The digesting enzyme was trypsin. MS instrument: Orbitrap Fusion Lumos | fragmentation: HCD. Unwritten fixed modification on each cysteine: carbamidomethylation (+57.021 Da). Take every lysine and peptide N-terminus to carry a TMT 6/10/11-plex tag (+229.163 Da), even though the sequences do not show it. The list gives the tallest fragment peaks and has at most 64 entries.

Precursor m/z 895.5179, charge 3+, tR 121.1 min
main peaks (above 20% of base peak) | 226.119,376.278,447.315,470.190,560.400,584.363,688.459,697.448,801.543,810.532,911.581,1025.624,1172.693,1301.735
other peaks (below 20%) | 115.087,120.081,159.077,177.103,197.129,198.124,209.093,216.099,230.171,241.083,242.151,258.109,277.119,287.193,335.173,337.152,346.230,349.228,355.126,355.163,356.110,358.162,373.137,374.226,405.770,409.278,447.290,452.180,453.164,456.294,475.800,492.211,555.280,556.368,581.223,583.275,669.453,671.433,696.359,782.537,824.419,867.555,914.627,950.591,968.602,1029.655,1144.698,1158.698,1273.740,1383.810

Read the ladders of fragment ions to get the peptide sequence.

Since the precursor at m/z 895.5179 has charge 3+, its neutral mass is 2683.532 Da.

We read the y series from the C-terminus, starting from water plus a proton (19.018):
y1 376.278: +357.260 = K(+229.16)
y2 447.315: +71.037 = A
y3 560.400: +113.085 = L/I
y4 688.459: +128.059 = Q
y5 801.543: +113.084 = L/I
y6 914.627: +113.084 = L/I
y7 1029.655: +115.028 = D
y8 1158.698: +129.043 = E
y10 1383.810: +225.112 = possibly P + Q
The gap from the last y ion to the whole peptide (MH+) is 1300.73, which corresponds to a gap that this step does not resolve

The b ladder begins at 1.007 (a proton) and is read from the N-terminus:
b1 287.193: +286.186 = G with the terminal +229.16
b2 374.226: +87.033 = S
b4 584.363: +210.137 = possibly L/I + P
b5 697.448: +113.085 = L/I
b6 810.532: +113.084 = L/I
b7 911.581: +101.049 = T
b8 968.602: +57.021 = G
b9 1025.624: +57.022 = G
b10 1172.693: +147.069 = F
b11 1301.735: +129.042 = E

Result: GS[gap 210.137]LLTGGFE[gap 225.112]EDLLQLAK, incomplete where a mass is shown. Mass does not tell L from I, so L stands for either.

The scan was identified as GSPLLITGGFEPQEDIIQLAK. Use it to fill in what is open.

- PL: calculated 210.137, observed 210.137
- PQ: calculated 225.111, observed 225.112
Calculated mass 2683.520 Da; observed 2683.532 Da.

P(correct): 99%
Fragment matches:
* 120.08 = Imm-F
* 159.08 = internal-TG
* 198.12 = internal-PQ-CO
* 216.10 = internal-TGG
* 226.12 = internal-PQ
* 230.17 = tag ion
* 242.15 = internal-IQ
* 258.11 = internal-QE
* 277.12 = internal-FE
* 287.19 = b1
* 337.15 = internal-EPQ-H2O
* 346.23 = a2
* 355.13 = internal-QED-H2O
* 355.16 = internal-EPQ
* 358.16 = internal-EDI
* 373.14 = internal-QED
* 374.23 = b2
* 376.28 = y1
* 447.32 = y2
* 470.19 = internal-PQED
* 556.37 = a4
* 560.40 = y3
* 583.28 = internal-PQEDI
* 584.36 = b4
* 669.45 = a5
* 671.43 = y4-NH3
* 688.46 = y4
* 696.36 = internal-PQEDII
* 697.45 = b5
* 782.54 = a6
* 801.54 = y5
* 810.53 = b6
* 911.58 = b7
* 914.63 = y6
* 950.59 = b8-H2O
* 968.60 = b8
* 1025.62 = b9
* 1029.66 = y7
* 1144.70 = a10
* 1158.70 = y8
* 1172.69 = b10
* 1273.74 = a11
* 1301.74 = b11
* 1383.81 = y10